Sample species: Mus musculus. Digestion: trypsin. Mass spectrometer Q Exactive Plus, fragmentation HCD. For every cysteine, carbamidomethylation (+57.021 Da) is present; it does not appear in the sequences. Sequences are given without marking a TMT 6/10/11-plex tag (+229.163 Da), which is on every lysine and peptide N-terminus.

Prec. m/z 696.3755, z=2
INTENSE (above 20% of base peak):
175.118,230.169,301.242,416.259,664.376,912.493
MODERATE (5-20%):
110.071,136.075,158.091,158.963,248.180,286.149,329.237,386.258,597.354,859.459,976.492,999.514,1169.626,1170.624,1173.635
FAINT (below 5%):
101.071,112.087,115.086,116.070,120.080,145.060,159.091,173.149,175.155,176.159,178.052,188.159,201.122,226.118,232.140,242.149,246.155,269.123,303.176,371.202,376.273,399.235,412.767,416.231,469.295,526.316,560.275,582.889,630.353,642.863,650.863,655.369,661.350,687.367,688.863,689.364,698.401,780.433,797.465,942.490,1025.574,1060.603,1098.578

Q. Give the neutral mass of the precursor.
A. 1390.736 Da, obtained as 2 × (m/z − 1.00728).

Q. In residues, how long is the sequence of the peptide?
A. Peptide length = 11 residues.

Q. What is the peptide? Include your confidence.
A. VGM[Oxidation]GATVDIQR
How sure: 99%

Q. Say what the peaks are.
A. 175.12 = y1 +R, 303.18 = y2 +Q, 416.26 = y3 +I, 630.35 = y5 +VD, 859.46 = y8 +GAT, 329.24 = b1 +V, 386.26 = b2 +G, 661.35 = b5 +M[Oxidation]GA, 976.49 = b8 +TVD, 158.09 = y1-NH3, 286.15 = y2-NH3, 399.24 = y3-NH3, 942.49 = y9-CH4SO, 999.51 = y10-CH4SO, 469.30 = b3-CH4SO, 526.32 = b4-CH4SO, 597.35 = b5-CH4SO, 698.40 = b6-CH4SO, 797.47 = b7-CH4SO, 912.49 = b8-CH4SO, 1025.57 = b9-CH4SO, 301.24 = a1, 664.38 = precursor-CH4SO++, 687.37 = precursor-H2O++, 101.07 = Imm-Q, 112.09 = Imm-R-NH3, 230.17 = cleaved tag

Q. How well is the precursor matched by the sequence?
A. Theoretical m/z 696.3793; mass error -5.5 ppm.

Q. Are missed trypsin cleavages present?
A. The peptide contains none.

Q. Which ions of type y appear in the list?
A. y1, y2, y3, y5 and y8.

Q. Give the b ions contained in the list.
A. b1, b2, b5 and b8.